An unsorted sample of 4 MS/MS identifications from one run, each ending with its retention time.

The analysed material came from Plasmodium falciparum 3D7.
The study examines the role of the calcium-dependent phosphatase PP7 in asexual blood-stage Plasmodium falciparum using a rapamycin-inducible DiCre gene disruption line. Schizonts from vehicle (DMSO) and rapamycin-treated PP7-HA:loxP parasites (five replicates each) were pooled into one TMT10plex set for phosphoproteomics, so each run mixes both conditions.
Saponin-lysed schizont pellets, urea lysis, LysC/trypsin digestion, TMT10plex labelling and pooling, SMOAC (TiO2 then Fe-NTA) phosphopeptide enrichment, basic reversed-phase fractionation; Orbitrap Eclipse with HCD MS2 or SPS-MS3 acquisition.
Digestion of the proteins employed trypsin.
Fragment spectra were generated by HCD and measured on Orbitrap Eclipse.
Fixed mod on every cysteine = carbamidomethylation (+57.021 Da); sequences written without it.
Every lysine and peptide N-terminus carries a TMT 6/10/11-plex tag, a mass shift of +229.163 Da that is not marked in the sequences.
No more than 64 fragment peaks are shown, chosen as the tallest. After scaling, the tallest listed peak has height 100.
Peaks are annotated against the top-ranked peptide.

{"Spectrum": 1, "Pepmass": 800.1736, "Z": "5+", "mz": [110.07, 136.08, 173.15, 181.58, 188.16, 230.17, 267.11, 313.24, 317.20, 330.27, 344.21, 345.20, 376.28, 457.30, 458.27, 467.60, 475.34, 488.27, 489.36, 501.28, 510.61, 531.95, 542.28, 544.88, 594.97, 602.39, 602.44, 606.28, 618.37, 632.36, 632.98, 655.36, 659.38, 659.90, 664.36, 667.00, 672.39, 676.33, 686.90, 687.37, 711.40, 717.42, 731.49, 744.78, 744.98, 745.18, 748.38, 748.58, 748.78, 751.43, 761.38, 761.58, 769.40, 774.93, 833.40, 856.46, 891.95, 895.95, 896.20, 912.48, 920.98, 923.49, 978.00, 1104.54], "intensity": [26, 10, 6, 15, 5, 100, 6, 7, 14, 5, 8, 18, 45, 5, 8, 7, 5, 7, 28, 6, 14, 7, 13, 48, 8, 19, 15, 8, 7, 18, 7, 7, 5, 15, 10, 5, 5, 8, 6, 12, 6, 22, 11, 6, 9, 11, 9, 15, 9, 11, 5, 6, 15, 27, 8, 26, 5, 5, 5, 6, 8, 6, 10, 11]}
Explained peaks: {"110.07": "imm. H", "136.08": "imm. Y", "230.17": "whole tag", "267.11": "int. HE", "317.20": "a(1)", "345.20": "b(1)", "376.28": "y(1)", "489.36": "y(2)", "531.95": "b(9)^3+", "542.28": "b(3)-64", "544.88": "y(5)^2+", "602.39": "y(6)^2+", "602.44": "y(3)", "606.28": "b(3)", "655.36": "b(7)-18^2+", "659.90": "y(7)^2+", "664.36": "b(7)^2+", "717.42": "y(8)^2+", "731.49": "y(4)", "769.40": "b(5)-64", "774.93": "y(9)^2+", "833.40": "b(5)", "856.46": "y(10)^2+", "920.98": "y(11)^2+", "978.00": "y(12)^2+"}
Ranking:
- DM(+15.99)NINHKHES(+79.97)S(+79.97)DNEYDDDDKEIIK, fairly high
RT (min): 101.7

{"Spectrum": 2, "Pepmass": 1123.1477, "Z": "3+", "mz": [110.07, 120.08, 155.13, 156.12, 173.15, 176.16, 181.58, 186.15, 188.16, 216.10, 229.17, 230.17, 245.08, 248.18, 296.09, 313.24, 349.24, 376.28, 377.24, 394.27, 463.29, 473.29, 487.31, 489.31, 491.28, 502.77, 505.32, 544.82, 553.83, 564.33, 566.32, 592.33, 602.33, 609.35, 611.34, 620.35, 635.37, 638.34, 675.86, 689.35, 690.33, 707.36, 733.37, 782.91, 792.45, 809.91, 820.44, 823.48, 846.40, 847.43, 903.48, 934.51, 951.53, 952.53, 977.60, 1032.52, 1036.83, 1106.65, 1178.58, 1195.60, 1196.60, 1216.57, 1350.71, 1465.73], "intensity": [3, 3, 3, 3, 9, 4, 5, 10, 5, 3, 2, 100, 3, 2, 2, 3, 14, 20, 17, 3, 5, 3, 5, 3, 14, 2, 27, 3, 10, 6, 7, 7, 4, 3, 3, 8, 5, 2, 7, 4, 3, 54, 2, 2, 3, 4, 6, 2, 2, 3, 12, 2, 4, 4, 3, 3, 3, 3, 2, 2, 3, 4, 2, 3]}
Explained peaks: {"120.08": "imm. F", "216.10": "int. NT", "230.17": "whole tag", "245.08": "int. DE", "349.24": "a(1)", "376.28": "y(1)", "377.24": "b(1)", "463.29": "a(2)", "473.29": "int. KD", "487.31": "y(2)-18", "489.31": "y(4)^2+", "491.28": "b(2)", "505.32": "y(2)", "544.82": "y(5)-18^2+", "553.83": "y(5)^2+", "564.33": "a(3)", "592.33": "b(3)", "602.33": "y(3)-18", "611.34": "y(6)^2+", "620.35": "y(3)", "675.86": "y(7)^2+", "689.35": "b(4)-18", "690.33": "b(4)-17", "707.36": "b(4)", "733.37": "y(8)^2+", "782.91": "y(9)^2+", "792.45": "a(5)", "820.44": "b(5)", "847.43": "y(10)^2+", "903.48": "b(6)-98", "977.60": "y(4)", "1032.52": "b(7)-98", "1106.65": "y(5)", "1350.71": "y(7)", "1465.73": "y(8)"}
Ranking:
- FNTDLT(+79.97)ES(+79.97)DM(+15.99)DEVDEDEKDEK, high
RT (min): 97.7

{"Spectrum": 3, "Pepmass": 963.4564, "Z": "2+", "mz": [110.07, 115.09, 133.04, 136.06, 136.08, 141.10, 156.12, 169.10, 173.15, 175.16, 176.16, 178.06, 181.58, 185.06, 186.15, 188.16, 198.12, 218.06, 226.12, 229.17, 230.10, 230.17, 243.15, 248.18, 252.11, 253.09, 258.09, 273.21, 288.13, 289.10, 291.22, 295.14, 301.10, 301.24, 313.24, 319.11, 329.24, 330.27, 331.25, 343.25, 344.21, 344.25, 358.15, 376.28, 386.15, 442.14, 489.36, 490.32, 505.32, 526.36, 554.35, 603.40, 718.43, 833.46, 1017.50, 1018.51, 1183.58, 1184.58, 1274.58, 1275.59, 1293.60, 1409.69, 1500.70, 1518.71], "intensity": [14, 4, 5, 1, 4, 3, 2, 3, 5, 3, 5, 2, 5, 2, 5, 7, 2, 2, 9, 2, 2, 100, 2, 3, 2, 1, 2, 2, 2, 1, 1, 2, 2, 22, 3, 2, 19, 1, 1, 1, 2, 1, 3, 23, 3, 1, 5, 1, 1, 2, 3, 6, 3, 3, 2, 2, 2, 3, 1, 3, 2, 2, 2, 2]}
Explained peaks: {"133.04": "imm. C(cam)", "230.17": "whole tag", "301.24": "a(1)", "329.24": "b(1)", "376.28": "y(1)", "386.15": "int. QPC", "489.36": "y(2)", "526.36": "a(3)", "554.35": "b(3)", "603.40": "y(3)", "718.43": "y(4)", "833.46": "y(5)", "1017.50": "y(7)-98", "1018.51": "y(7)-98 13C", "1274.58": "y(9)-98"}
Ranking:
- VPQPCS(+79.97)DDDNIK, high
RT (min): 68.5

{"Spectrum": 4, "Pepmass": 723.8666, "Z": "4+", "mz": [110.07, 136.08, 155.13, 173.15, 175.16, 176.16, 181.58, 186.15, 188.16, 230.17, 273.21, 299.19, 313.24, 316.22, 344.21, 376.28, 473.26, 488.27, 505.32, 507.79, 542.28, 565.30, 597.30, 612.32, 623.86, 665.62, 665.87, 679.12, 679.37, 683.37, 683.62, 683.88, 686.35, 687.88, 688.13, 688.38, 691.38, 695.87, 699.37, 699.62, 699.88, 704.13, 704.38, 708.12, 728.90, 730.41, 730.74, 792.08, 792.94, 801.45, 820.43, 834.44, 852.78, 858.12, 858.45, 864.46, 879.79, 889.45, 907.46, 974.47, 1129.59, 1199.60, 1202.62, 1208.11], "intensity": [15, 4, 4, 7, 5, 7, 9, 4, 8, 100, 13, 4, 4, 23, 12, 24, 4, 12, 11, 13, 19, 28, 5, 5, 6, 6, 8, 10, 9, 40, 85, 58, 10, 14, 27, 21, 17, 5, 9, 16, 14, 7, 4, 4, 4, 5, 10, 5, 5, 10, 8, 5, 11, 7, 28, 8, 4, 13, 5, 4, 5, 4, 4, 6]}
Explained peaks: {"230.17": "whole tag", "316.22": "a(1)", "344.21": "b(1)", "376.28": "y(1)", "505.32": "y(2)", "542.28": "b(3)-64", "597.30": "b(6)^2+", "623.86": "y(7)-98^2+", "691.38": "y(4)", "699.37": "prec-98^4+", "699.62": "prec-98^4+ 13C", "699.88": "prec-98^4+ 13C2", "801.45": "y(10)-98^2+", "820.43": "y(5)", "889.45": "y(6)-98", "1129.59": "b(6)-64"}
Ranking:
- NM(+15.99)DKDDQNLKS(+79.97)EGEEK, high
RT (min): 53.5